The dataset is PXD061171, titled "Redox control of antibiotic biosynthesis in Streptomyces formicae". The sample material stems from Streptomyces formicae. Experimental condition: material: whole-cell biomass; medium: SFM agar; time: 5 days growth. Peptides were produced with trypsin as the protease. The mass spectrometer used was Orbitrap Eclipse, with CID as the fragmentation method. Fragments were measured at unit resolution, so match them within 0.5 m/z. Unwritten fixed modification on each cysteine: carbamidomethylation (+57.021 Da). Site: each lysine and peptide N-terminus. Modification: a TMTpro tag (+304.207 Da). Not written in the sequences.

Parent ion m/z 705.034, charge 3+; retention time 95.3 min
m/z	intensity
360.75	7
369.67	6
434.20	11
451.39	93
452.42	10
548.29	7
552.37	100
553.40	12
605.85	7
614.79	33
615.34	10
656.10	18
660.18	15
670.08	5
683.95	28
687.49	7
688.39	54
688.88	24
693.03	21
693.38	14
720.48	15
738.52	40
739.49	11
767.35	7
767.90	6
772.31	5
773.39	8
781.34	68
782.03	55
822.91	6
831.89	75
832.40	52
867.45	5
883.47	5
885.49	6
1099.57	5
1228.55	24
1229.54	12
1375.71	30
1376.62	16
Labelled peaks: 451.39 [y1 +K], 552.37 [y2 +T], 738.52 [y3 +W], 369.67 [y3²⁺], 885.49 [y4 +F], 548.29 [b2 +GW], 883.47 [b5 +SFT], 1099.57 [b7 +TD], 1228.55 [b8 +E], 614.79 [b8²⁺], 1375.71 [b9 +F], 688.39 [b9²⁺], 781.34 [b10²⁺ +W], 831.89 [b11²⁺ +T], 720.48 [y3-H2O], 605.85 [b8-H2O²⁺], 772.31 [b10-H2O²⁺], 822.91 [b11-H2O²⁺], 452.42 [y1+i], 553.40 [y2+i], 739.49 [y3+i], 1229.54 [b8+i], 1376.62 [b9+i]
Top hit: GWSFTTDEFWTK (secure, 99%)
Molecular formula: C88[13C]14H143N17[15N]4O27; Calculated monoisotopic mass: 2112.0813 Da; Bonds covered: 7 of 11; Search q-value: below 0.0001; From protein: Nucleotide pyrophosphatase (KY5_2995c, A0A291Q963); Protein's organism: Streptomyces formicae